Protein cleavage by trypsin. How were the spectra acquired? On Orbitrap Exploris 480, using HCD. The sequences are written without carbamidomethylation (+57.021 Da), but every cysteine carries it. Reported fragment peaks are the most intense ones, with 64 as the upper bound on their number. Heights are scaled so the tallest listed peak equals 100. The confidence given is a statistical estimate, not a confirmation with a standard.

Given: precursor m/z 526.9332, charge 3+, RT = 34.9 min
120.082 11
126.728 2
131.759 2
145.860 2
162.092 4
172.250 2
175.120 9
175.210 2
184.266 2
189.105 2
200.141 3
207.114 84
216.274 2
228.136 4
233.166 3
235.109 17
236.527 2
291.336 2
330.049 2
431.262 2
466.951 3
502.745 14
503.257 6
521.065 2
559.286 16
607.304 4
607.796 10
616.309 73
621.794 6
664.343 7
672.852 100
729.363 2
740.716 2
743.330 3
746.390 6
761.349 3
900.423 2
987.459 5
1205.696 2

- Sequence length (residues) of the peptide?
  13 residues.

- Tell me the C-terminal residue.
  That is arginine (R).

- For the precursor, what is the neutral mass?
  1577.778 Da, found by subtracting 1.00728 from the m/z and multiplying the difference by 3.

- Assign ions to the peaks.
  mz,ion
120.082,Imm-F
175.120,y1
200.141,int. IN-CO
207.114,a2
228.136,int. IN
235.109,b2
502.745,y8^2+
503.257,y4
559.286,y9^2+
607.304,y10-H2O^2+
607.796,y10-NH3^2+
616.309,y10^2+
664.343,y11-NH3^2+
672.852,y11^2+
743.330,y6-H2O
746.390,y12^2+
761.349,y6
900.423,y7-NH3
987.459,y8-NH3

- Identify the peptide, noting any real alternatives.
  SFINLSREEAQER
Probability: 99%
Competing matches: -

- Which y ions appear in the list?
  y1, y4, y6, y8, y9, y10, y11 and y12.

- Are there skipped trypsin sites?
  1 altogether: after R7.

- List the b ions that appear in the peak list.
  b2.

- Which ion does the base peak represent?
  The identity of the m/z 672.852 peak is y11^2+: the last 11 residues (INLSREEAQER), charge 2+.